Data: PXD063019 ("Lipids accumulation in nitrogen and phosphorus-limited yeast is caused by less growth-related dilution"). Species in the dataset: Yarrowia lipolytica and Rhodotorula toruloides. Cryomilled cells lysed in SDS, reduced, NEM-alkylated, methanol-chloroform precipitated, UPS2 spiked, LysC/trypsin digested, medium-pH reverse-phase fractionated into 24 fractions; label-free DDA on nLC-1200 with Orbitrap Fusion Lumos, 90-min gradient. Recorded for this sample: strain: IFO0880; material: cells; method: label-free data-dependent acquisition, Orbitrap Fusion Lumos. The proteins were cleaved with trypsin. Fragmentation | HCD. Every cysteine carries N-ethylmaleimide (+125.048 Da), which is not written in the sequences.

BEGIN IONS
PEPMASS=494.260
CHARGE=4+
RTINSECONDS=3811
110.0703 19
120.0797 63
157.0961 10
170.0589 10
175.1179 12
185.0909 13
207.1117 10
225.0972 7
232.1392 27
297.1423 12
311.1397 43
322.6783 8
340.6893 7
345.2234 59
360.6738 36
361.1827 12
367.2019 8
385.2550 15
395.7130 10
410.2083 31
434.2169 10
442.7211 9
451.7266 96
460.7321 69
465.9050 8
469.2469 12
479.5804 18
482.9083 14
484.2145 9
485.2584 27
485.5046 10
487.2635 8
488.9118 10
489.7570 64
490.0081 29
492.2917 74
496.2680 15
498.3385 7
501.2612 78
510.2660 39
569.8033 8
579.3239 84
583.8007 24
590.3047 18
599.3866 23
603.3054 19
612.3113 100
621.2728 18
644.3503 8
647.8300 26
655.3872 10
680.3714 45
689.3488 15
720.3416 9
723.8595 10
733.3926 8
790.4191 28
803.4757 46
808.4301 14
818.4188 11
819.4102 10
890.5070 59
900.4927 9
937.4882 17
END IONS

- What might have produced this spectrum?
  HSTTGHVVTVFGATSFLGR
Estimated confidence: very high, 99%

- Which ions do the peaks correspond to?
  175.1179,y_1
232.1392,y_2
345.2234,y_3
492.2917,y_4
579.3239,y_5
680.3714,y_6
340.6893,y_6++
808.4301,y_8
225.0972,b_2
484.2145,b_5
621.2728,b_6
311.1397,b_6++
720.3416,b_7
360.6738,b_7++
819.4102,b_8
410.2083,b_8++
460.7321,b_9++
510.2660,b_10++
583.8007,b_11++
612.3113,b_12++
647.8300,b_13++
465.9050,b_14+++
733.3926,y_7-H2O
367.2019,y_7-H2O++
790.4191,y_8-H2O
395.7130,y_8-H2O++
937.4882,y_9-H2O
469.2469,y_9-H2O++
451.7266,b_9-H2O++
501.2612,b_10-H2O++
603.3054,b_12-H2O++
689.3488,b_14-H2O++
489.7570,precursor-H2O++++
490.0081,precursor-NH3++++
110.0703,imm H
120.0797,imm F

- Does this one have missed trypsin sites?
  Zero.

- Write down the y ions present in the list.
  y1, y2, y3, y4, y5, y6 and y8.